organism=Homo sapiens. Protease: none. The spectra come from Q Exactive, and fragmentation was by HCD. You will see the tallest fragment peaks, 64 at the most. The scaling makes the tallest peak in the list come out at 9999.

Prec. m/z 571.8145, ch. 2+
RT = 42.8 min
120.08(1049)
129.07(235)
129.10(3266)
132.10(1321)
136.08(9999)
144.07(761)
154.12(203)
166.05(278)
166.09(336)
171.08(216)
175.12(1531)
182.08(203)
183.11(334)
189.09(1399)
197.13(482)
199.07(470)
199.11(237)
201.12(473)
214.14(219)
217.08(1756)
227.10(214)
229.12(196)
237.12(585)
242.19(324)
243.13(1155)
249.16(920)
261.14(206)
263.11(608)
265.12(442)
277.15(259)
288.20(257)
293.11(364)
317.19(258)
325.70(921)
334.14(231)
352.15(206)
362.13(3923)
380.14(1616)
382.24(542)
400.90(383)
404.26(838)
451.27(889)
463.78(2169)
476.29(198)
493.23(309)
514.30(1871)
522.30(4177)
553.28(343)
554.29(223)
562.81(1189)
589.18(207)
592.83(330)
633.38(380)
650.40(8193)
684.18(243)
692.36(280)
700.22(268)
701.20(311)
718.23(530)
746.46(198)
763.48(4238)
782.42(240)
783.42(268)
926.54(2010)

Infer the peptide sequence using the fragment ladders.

The uncharged mass of the precursor at m/z 571.8145 (2+) is 1141.614 Da.

The y ladder begins at 19.018 (water plus a proton) and is read from the C-terminus:
y1 175.12: +156.10 = R
y2 288.20: +113.08 = L/I
y3 451.27: +163.07 = Y
y4 522.30: +71.03 = A
y5 650.40: +128.10 = K
y6 763.48: +113.08 = L/I
y7 926.54: +163.06 = Y
From the last y ion up to MH+: 216.08 = possibly C + L/I, or D + T, or E + S

b fragments, read from the N-terminus, starting with one proton (1.007):
b2 217.08: +216.07 = possibly D + T, or E + S
b3 380.14: +163.06 = Y
b4 493.23: +113.09 = L/I
b6 692.36: +199.13 = possibly A + K
Last b -> MH+ - H2O (whole peptide): 432.25 = a gap that this step does not resolve

Sequence with mass gaps: (216.07 Da)YLKAYLR. Read L as L or I.

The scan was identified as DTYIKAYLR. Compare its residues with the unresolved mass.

216.07 = DT (calculated 216.075)
The whole peptide comes to 1141.613 Da, against 1141.614 measured.

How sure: 99%
Matched peaks: 136.08: imm. Y, 175.12: y1, 189.09: a2, 199.07: b2-H2O, 217.08: b2, 237.12: internal TY-CO, 242.19: internal IK, 249.16: internal YI-CO, 265.12: internal TY, 277.15: internal YI, 288.20: y2, 317.19: y5-NH3++, 325.70: y5++, 352.15: a3, 362.13: b3-H2O, 380.14: b3, 382.24: y6++, 451.27: y3, 463.78: y7++, 476.29: internal YIKA, 493.23: b4, 514.30: y8++, 522.30: y4, 562.81: precursor-H2O++, 633.38: y5-NH3, 650.40: y5, 692.36: b6, 746.46: y6-NH3, 763.48: y6, 926.54: y7